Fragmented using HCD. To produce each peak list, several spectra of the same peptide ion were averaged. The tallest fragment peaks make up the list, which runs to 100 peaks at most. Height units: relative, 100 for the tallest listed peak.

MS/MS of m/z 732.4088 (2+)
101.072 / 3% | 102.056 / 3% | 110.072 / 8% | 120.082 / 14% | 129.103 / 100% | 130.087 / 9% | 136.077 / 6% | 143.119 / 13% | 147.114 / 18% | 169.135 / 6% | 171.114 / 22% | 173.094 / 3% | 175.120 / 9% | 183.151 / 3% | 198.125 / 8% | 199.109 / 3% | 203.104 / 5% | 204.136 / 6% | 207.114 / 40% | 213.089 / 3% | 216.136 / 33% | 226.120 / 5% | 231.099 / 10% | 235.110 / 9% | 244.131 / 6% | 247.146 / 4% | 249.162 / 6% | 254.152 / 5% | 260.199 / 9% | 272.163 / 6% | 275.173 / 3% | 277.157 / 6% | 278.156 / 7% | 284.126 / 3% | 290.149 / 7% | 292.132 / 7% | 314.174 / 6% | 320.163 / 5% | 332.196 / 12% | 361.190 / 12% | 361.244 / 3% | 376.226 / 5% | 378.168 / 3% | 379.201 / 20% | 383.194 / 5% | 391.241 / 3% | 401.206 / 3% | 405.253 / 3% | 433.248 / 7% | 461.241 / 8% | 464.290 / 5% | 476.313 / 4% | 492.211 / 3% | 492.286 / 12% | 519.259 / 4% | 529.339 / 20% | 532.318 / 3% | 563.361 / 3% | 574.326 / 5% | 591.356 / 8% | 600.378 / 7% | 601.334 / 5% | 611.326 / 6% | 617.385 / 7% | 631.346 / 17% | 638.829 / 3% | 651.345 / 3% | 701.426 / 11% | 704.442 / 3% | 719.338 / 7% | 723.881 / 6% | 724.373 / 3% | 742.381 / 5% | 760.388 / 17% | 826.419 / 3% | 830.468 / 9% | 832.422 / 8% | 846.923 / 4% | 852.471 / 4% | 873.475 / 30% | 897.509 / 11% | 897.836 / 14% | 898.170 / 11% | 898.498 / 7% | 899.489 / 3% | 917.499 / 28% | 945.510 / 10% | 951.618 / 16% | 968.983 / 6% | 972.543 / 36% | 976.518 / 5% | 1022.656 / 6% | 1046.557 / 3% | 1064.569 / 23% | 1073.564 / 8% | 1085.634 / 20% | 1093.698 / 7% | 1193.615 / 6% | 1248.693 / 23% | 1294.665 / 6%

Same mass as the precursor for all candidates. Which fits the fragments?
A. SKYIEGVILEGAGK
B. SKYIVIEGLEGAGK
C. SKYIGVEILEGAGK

Which one? B, SKYIVIEGLEGAGK. Matching the b and y ions to the spectrum gives 12 for A, 17 for B and 12 for C.

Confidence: 0.99
Peak assignments:
147.114,y1 +K
204.136,y2 +G
275.173,y3 +A
332.196,y4 +G
461.241,y5 +E
574.326,y6 +L
631.346,y7 +G
760.388,y8 +E
873.475,y9 +I
972.543,y10 +V
1085.634,y11 +I
1248.693,y12 +Y
216.136,b2 +SK
379.201,b3 +Y
492.286,b4 +I
591.356,b5 +V
704.442,b6 +I
129.103,y1-H2O
130.087,y1-NH3
742.381,y8-H2O
198.125,b2-H2O
199.109,b2-NH3
361.190,b3-H2O
464.290,a4
563.361,a5
376.226,YIV internal
405.253,KYI internal
102.056,imm(E)
136.077,imm(Y)